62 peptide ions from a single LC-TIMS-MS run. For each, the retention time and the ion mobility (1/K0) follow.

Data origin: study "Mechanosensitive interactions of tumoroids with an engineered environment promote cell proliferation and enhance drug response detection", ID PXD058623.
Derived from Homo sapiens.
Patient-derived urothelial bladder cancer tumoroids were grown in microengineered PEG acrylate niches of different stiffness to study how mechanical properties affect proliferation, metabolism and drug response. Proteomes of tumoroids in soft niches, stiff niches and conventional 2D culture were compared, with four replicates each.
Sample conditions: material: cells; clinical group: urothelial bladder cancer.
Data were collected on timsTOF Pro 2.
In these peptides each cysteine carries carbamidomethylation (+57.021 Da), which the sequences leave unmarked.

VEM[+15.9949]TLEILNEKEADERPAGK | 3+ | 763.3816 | 21.1 min | 0.949
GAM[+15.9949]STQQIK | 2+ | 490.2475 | 5.9 min | 0.785
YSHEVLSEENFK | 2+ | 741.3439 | 16.8 min | 0.970
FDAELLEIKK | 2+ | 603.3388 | 27.3 min | 0.907
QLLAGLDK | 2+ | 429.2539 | 22.2 min | 0.762
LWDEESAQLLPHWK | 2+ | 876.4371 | 34.3 min | 1.141
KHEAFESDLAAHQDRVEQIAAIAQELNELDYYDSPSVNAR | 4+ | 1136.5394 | 41.3 min | 1.046
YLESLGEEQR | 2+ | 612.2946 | 17.4 min | 0.872
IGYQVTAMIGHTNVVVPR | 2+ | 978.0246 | 31.5 min | 1.215
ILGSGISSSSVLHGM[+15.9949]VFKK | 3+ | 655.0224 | 25.2 min | 0.934
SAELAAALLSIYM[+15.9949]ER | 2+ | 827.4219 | 41.8 min | 1.128
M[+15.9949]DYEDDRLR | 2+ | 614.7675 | 10.4 min | 0.885
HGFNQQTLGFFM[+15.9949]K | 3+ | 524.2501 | 27.9 min | 0.807
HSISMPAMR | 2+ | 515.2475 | 15.4 min | 0.814
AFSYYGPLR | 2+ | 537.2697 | 27.1 min | 0.847
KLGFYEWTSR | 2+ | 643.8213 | 26.8 min | 0.935
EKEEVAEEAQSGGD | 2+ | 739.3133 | 8.1 min | 0.936
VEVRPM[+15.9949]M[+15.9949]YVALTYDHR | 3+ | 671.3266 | 22.2 min | 0.892
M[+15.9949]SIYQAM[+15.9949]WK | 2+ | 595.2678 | 20.9 min | 0.861
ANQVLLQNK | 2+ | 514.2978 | 12.8 min | 0.827
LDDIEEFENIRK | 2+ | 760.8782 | 26.6 min | 1.014
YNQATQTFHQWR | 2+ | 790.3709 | 16.5 min | 0.995
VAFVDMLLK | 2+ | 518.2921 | 39.5 min | 0.831
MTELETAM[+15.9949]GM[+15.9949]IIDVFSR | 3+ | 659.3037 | 39.8 min | 0.822
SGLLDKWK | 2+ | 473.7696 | 21.8 min | 0.810
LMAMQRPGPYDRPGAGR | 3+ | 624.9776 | 14.4 min | 0.815
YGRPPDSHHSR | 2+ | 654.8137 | 5.0 min | 0.865
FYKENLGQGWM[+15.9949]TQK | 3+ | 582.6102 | 19.4 min | 0.786
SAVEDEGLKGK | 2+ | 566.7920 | 7.7 min | 0.849
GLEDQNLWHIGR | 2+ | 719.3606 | 29.2 min | 0.981
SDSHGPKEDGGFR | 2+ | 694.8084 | 6.6 min | 0.895
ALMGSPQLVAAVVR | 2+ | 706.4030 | 34.6 min | 0.984
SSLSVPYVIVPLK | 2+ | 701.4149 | 37.8 min | 0.969
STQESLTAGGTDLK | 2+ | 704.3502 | 15.3 min | 0.941
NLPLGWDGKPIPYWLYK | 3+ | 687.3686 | 39.1 min | 0.848
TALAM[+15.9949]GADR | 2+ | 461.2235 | 7.7 min | 0.774
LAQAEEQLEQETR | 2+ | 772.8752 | 17.0 min | 0.971
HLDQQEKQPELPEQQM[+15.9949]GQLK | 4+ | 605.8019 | 13.6 min | 0.862
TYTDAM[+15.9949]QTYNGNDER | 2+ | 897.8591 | 10.4 min | 1.017
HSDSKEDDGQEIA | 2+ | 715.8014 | 6.8 min | 0.946
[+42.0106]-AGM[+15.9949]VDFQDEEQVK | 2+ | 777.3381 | 25.2 min | 1.008
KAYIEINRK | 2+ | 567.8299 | 8.7 min | 0.862
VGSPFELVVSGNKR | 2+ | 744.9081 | 28.9 min | 1.033
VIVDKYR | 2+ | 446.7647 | 9.8 min | 0.792
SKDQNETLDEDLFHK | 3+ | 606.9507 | 20.4 min | 0.824
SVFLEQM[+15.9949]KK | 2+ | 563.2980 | 12.3 min | 0.871
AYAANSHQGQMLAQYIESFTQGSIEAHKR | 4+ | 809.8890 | 37.0 min | 0.965
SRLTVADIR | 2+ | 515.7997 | 15.5 min | 0.845
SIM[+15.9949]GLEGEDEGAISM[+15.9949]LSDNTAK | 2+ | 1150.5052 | 29.5 min | 1.202
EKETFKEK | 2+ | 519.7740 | 7.8 min | 0.811
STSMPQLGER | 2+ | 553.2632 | 16.3 min | 0.821
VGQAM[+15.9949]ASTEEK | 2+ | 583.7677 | 5.5 min | 0.853
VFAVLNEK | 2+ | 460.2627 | 23.1 min | 0.775
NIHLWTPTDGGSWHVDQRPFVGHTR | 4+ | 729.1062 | 29.3 min | 0.934
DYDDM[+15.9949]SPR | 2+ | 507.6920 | 7.7 min | 0.810
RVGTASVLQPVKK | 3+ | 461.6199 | 10.9 min | 0.787
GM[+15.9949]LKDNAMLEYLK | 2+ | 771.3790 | 28.4 min | 1.024
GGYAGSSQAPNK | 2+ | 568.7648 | 6.4 min | 0.852
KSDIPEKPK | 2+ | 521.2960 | 5.9 min | 0.830
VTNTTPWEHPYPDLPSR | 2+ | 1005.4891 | 26.5 min | 1.138
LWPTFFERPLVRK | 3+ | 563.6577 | 33.1 min | 0.820
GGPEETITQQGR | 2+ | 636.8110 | 11.9 min | 0.877